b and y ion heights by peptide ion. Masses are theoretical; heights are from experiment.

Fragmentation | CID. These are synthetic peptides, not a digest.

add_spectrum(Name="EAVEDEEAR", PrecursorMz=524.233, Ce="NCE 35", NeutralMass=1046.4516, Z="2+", peakList=[
    (619.268, 100, "y5"),
    (748.311, 80, "y6"),
    (424.193, 49, "y7^2"),
    (375.199, 36, "y3"),
    (504.241, 31, "y4"),
    (246.156, 26, "y2"),
    (847.379, 16, "y7"),
    (374.659, 14, "y6^2"),
    (175.119, 10, "y1"),
    (201.087, 8, "b2"),
    (300.155, 5, "b3"),
    (429.198, 5, "b4"),
    (802.310, 2, "b7"),
    (544.225, 2, "b5"),
    (873.347, 2, "b8"),
    (673.268, 2, "b6"),
    (459.712, 1, "y8^2"),
    (918.416, 1, "y8"),
    (252.624, 1, "y4^2"),
    (310.138, 1, "y5^2")
])

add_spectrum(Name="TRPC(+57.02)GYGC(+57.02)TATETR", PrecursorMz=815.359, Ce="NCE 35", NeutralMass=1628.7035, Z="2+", peakList=[
    (1354.551, 100, "b12"),
    (1372.562, 82, "y12"),
    (686.785, 54, "y12^2"),
    (276.167, 31, "y2"),
    (1115.479, 23, "y10"),
    (895.394, 20, "y8"),
    (1124.461, 15, "b10"),
    (677.779, 9, "b12^2"),
    (258.156, 9, "b2"),
    (1455.599, 9, "b13"),
    (735.324, 8, "b6"),
    (1058.457, 7, "y9"),
    (1225.509, 7, "b11"),
    (678.342, 7, "y6"),
    (764.835, 6, "y13^2"),
    (792.346, 6, "b7"),
    (1275.509, 6, "y11"),
    (577.294, 5, "y5"),
    (1053.424, 5, "b9"),
    (838.372, 5, "y7"),
    (506.257, 4, "y4"),
    (952.376, 4, "b8"),
    (572.261, 3, "b5"),
    (638.258, 3, "y11^2"),
    (728.303, 2, "b13^2"),
    (515.240, 2, "b4"),
    (562.734, 2, "b10^2"),
    (613.258, 2, "b11^2"),
    (527.216, 2, "b9^2"),
    (405.209, 1, "y3"),
    (355.209, 1, "b3"),
    (558.243, 1, "y10^2"),
    (529.732, 1, "y9^2"),
    (448.201, 1, "y8^2")
])

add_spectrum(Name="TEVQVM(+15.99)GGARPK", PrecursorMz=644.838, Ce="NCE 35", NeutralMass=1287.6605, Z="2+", peakList=[
    (529.792, 100, "y10^2"),
    (732.382, 61, "y7"),
    (585.347, 56, "y6"),
    (831.451, 50, "y8"),
    (1045.510, 29, "b10"),
    (959.509, 24, "y9"),
    (471.304, 24, "y4"),
    (231.098, 23, "b2"),
    (480.258, 17, "y9^2"),
    (458.225, 16, "b4"),
    (557.293, 15, "b5"),
    (244.166, 13, "y2"),
    (330.166, 12, "b3"),
    (1058.578, 11, "y10"),
    (400.267, 11, "y3"),
    (528.325, 10, "y5"),
    (594.314, 7, "y11^2"),
    (523.258, 4, "b10^2"),
    (704.328, 4, "b6"),
    (416.229, 4, "y8^2"),
    (889.408, 3, "b9"),
    (571.785, 2, "b11^2"),
    (818.371, 1, "b8"),
    (761.350, 1, "b7"),
    (366.695, 1, "y7^2"),
    (1142.562, 1, "b11"),
    (293.177, 1, "y6^2"),
    (1187.620, 1, "y11")
])

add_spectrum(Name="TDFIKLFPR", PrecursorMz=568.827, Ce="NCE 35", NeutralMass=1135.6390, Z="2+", peakList=[
    (660.419, 100, "y5"),
    (532.324, 96, "y4"),
    (460.789, 89, "y7^2"),
    (364.150, 58, "b3"),
    (419.240, 49, "y3"),
    (773.503, 28, "y6"),
    (718.413, 21, "b6"),
    (330.713, 14, "y5^2"),
    (477.234, 14, "b4"),
    (272.172, 14, "y2"),
    (518.303, 11, "y8^2"),
    (865.482, 10, "b7"),
    (217.082, 9, "b2"),
    (920.572, 8, "y7"),
    (433.245, 6, "b7^2"),
    (387.255, 5, "y6^2"),
    (605.329, 3, "b5"),
    (175.119, 3, "y1"),
    (962.535, 1, "b8"),
    (481.771, 1, "b8^2"),
    (1035.599, 1, "y8"),
    (303.168, 1, "b5^2"),
    (266.666, 1, "y4^2")
])

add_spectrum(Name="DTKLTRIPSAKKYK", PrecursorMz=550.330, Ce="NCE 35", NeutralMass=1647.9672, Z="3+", peakList=[
    (652.906, 100, "y11^2"),
    (751.938, 75, "b13^2"),
    (716.954, 50, "y12^2"),
    (596.364, 48, "y10^2"),
    (670.406, 44, "b12^2"),
    (463.277, 31, "b8^2"),
    (606.359, 24, "b11^2"),
    (542.311, 19, "b10^2"),
    (458.261, 19, "b4"),
    (821.488, 18, "y7"),
    (637.403, 18, "y5"),
    (414.751, 17, "b7^2"),
    (358.208, 14, "b6^2"),
    (724.435, 13, "y6"),
    (467.790, 13, "y8^2"),
    (310.176, 12, "y2"),
    (217.082, 12, "b2"),
    (828.494, 11, "b7"),
    (411.248, 10, "y7^2"),
    (566.366, 9, "y4"),
    (715.410, 8, "b6"),
    (345.177, 8, "b3"),
    (767.477, 8, "y13^2"),
    (559.309, 8, "b5"),
    (438.271, 6, "y3"),
    (362.721, 3, "y6^2"),
    (1211.711, 3, "b11"),
    (934.572, 3, "y8"),
    (280.158, 2, "b5^2"),
    (319.205, 2, "y5^2"),
    (1083.616, 2, "b10"),
    (173.092, 1, "b3^2"),
    (219.639, 1, "y3^2"),
    (925.547, 1, "b8"),
    (1191.721, 1, "y10"),
    (1012.579, 1, "b9")
])